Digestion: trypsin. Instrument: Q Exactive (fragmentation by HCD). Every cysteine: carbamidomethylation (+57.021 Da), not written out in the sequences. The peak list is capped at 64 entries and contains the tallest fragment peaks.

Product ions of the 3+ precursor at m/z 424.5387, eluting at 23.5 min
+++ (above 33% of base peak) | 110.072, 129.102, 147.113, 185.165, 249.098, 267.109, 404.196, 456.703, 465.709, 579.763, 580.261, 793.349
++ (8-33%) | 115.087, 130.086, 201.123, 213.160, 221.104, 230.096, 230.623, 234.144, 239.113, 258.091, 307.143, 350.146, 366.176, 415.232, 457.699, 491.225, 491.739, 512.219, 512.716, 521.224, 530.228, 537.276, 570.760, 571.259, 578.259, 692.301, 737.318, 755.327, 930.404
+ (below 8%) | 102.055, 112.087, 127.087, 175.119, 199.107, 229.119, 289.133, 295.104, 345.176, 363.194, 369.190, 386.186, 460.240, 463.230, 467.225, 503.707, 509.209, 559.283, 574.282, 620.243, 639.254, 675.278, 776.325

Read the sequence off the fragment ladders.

The precursor, m/z 424.5387 with charge state 3+, has neutral mass 1270.594 Da.

The y ions, taken from the C-terminus, build up from water plus a proton (19.018):
y1 147.113: +128.095 = K
y2 307.143: +160.030 = C(+57.02)
y3 404.196: +97.053 = P
y4 491.225: +87.029 = S
y5 578.259: +87.034 = S
y6 692.301: +114.042 = N
y7 793.349: +101.048 = T
y8 930.404: +137.055 = H
Last y ion to MH+: 341.20 = an unread stretch

What the steps support is (341.20 Da)HTNSSPCK; they leave the rest open.

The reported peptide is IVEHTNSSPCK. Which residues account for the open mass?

341.20 = IVE (calculated 341.195)
Total: 1270.598 Da calculated, 1270.594 Da from the precursor.

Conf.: 0.90
Fragment assignments: 147.113 -> y1, 307.143 -> y2, 404.196 -> y3, 491.225 -> y4, 578.259 -> y5, 692.301 -> y6, 793.349 -> y7, 930.404 -> y8, 465.709 -> y8^2, 530.228 -> y9^2, 579.763 -> y10^2, 213.160 -> b2, 129.102 -> y1-18, 130.086 -> y1-17, 289.133 -> y2-18, 386.186 -> y3-18, 675.278 -> y6-17, 776.325 -> y7-17, 456.703 -> y8-18^2, 521.224 -> y9-18^2, 570.760 -> y10-18^2, 185.165 -> a2, 201.123 -> internal-VE-28, 221.104 -> internal-HT-18, 229.119 -> internal-VE, 230.096 -> internal-PC-28, 239.113 -> internal-HT, 249.098 -> internal-EH-18, 258.091 -> internal-PC, 267.109 -> internal-EH, 366.176 -> internal-VEH, 467.225 -> internal-VEHT, 102.055 -> E immonium, 110.072 -> H immonium, 580.261 -> y10^2 M+1